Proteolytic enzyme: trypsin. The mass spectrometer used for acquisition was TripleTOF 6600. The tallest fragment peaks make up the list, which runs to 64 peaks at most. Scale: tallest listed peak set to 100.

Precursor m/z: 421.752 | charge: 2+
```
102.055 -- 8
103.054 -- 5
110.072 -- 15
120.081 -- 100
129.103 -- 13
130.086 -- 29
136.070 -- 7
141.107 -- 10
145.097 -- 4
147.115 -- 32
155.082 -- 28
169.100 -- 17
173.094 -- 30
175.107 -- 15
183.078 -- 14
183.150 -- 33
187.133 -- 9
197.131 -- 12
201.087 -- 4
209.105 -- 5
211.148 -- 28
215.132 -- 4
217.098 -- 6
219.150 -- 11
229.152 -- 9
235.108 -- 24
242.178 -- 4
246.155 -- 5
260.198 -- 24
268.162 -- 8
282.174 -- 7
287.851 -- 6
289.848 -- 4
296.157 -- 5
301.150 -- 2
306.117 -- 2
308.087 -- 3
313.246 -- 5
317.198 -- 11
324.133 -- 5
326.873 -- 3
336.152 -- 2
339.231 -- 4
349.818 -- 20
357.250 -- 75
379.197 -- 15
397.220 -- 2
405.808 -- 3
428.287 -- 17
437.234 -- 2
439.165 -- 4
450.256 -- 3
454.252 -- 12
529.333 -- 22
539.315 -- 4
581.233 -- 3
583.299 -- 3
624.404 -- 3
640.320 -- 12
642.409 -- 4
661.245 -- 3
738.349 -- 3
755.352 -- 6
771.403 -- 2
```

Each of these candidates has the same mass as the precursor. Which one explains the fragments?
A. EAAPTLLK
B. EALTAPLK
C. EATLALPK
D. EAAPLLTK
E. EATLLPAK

B, EALTAPLK.

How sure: very strong
Fragment assignments:
mz,ion
102.055,a1
129.103,y1-H2O
130.086,y1-NH3
147.115,y1
173.094,a2
183.078,b2-H2O
201.087,b2
260.198,y2
296.157,b3-H2O
357.250,y3
428.287,y4
529.333,y5
583.299,b6
624.404,y6-H2O
642.409,y6